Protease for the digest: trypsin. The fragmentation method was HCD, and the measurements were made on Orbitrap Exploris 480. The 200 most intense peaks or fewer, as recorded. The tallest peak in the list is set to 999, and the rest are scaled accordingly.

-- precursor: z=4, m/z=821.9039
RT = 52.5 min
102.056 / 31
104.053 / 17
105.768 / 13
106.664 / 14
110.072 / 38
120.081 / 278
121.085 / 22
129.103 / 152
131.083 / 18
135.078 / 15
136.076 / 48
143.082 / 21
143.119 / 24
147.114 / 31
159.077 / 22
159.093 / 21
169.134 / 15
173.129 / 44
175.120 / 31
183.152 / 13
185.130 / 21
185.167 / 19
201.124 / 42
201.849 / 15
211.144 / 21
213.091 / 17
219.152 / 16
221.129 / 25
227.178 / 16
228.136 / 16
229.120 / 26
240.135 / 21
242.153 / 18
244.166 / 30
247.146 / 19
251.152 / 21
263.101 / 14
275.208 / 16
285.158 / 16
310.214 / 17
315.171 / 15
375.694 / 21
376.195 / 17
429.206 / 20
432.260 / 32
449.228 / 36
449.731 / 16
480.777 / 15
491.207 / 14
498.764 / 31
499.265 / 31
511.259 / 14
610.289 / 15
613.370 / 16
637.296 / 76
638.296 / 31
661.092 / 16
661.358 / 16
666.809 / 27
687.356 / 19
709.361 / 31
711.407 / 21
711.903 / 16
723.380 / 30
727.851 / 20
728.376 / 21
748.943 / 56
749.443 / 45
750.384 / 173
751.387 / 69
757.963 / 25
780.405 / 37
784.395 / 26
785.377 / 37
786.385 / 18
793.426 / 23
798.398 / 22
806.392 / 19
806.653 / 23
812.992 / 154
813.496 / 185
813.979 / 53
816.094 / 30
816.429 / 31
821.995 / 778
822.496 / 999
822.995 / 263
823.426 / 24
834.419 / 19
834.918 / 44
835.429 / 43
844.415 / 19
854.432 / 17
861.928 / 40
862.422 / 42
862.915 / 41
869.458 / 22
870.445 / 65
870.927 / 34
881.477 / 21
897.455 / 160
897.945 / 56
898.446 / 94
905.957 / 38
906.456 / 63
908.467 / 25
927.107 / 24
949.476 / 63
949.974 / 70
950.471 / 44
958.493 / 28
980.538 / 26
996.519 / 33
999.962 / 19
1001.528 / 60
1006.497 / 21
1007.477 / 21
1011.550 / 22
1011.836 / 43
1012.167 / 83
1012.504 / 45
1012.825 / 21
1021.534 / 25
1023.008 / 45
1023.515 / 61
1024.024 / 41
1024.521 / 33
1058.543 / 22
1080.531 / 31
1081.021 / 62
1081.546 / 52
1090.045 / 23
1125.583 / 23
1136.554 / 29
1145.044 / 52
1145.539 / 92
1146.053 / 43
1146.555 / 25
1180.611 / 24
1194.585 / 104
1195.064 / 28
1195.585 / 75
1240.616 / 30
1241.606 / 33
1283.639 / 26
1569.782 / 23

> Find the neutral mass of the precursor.
3283.586 Da, found by subtracting 1.00728 from the m/z and multiplying the difference by 4.

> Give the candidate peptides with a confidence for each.
HISSPDLFVEDFSAAVDFIGTQDFVDREK (very strong)

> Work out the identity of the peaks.
* 102.056 = E immonium
* 110.072 = H immonium
* 120.081 = F immonium
* 121.085 = F immonium 13C
* 129.103 = y1-H2O
* 147.114 = y1
* 242.153 = AAV internal
* 251.152 = b2
* 315.171 = y5-NH3++
* 375.694 = b7++
* 376.195 = b7++ 13C
* 432.260 = y3
* 449.228 = b8++
* 449.731 = b8++ 13C
* 498.764 = b9++
* 499.265 = b9++ 13C
* 637.296 = b6
* 638.296 = b6 13C
* 750.384 = b7
* 751.387 = b7 13C
* 785.377 = y13++
* 793.426 = y6
* 834.918 = y14++
* 861.928 = y15-NH3++
* 869.458 = a8
* 870.445 = y15++
* 897.455 = b8
* 905.957 = y16++
* 906.456 = y16++ 13C
* 949.476 = y17++
* 949.974 = y17++ 13C
* 950.471 = y17++ 13C2
* 996.519 = b9
* 1023.008 = y18++
* 1023.515 = y18++ 13C
* 1024.024 = y18++ 13C2
* 1024.521 = y18++ 13C3
* 1080.531 = y19++
* 1145.044 = y20++
* 1145.539 = y20++ 13C
* 1194.585 = y10
* 1195.585 = y10 13C
* 1569.782 = y13